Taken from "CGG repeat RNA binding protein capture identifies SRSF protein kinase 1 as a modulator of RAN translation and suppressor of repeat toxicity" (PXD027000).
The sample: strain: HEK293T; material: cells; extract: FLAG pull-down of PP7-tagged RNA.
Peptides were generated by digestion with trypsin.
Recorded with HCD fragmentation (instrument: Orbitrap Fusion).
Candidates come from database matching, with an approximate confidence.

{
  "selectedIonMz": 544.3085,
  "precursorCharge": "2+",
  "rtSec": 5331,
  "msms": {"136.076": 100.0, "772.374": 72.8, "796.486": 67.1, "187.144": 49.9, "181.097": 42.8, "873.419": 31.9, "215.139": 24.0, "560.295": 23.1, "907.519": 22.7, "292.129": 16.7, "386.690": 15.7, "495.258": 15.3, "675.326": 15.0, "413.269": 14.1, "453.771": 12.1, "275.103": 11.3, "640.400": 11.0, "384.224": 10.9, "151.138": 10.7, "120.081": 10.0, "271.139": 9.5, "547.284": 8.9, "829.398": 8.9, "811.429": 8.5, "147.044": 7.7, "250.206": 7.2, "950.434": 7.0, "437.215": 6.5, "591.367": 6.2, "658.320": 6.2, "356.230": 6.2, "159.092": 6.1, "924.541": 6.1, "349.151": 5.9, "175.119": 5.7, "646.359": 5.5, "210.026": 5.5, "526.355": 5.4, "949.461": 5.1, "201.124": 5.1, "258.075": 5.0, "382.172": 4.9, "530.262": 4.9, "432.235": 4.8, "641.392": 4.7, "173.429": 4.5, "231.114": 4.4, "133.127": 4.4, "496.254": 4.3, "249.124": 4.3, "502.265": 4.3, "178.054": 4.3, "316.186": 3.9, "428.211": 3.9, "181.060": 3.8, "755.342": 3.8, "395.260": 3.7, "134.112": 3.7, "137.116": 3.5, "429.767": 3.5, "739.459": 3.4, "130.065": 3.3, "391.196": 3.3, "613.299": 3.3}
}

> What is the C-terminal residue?
K (lysine).

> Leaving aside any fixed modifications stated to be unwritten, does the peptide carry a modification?
Yes. To be listed: a SILAC label on K9.

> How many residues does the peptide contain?
Peptide length = 9 residues.

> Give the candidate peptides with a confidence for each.
1) YQGVNLYVK(+4): firm, 99%

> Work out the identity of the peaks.
mz,ion
136.076,imm Y
796.486,y7
907.519,y8-NH3
292.129,b2
413.269,y3
275.103,b2-NH3
640.400,y5
384.224,int(GVNL)
151.138,y1
271.139,int(GVN)
250.206,y2
658.320,b6-NH3
924.541,y8
349.151,b3
526.355,y4
133.127,y1-H2O
395.260,y3-H2O
134.112,y1-NH3
739.459,y6
391.196,int(NLY)

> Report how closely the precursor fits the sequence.
The calculated m/z equals 544.3079; accordingly, the error equals +1.2 ppm.

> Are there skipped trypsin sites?
Zero.

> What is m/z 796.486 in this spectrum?
The peak at m/z 796.486 is the ion y7, which here means the last 7 residues (GVNLYVK), charge 1+.

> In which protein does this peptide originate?
Polyadenylate-binding protein 1 (PABPC1, P11940), residues 291 to 299 (other genes whose proteins hold it: 1).